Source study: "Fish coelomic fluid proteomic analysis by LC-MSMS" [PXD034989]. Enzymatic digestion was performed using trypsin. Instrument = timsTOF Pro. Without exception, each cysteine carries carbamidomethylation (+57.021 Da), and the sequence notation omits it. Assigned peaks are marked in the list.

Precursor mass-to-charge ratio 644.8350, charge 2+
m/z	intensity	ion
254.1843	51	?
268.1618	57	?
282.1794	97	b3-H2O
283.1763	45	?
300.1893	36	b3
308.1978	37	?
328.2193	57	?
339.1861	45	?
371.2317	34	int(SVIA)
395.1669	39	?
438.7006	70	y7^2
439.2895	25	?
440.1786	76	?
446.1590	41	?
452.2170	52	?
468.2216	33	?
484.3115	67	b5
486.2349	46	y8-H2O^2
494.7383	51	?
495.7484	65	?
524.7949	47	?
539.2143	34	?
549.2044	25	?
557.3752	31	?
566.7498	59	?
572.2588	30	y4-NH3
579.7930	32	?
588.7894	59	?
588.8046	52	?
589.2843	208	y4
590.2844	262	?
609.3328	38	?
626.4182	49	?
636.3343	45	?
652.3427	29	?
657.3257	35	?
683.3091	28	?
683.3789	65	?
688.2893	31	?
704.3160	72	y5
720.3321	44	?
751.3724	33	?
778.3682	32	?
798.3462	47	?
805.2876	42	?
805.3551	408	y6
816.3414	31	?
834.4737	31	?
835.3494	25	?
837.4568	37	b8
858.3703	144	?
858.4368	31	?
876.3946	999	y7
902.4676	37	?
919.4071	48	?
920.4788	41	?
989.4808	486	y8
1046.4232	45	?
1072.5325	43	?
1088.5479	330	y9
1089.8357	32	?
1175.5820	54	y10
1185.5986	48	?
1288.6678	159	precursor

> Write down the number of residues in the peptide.
The peptide has 11 residues.

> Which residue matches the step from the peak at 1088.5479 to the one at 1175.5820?
With a residue mass of 87.0320, serine (S) matches the gap of 87.0341.

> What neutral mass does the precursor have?
By the relation M = (m/z − 1.00728) × 2, M is 1287.655 Da.

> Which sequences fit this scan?
LSVIATDHNYR
Reliability: firm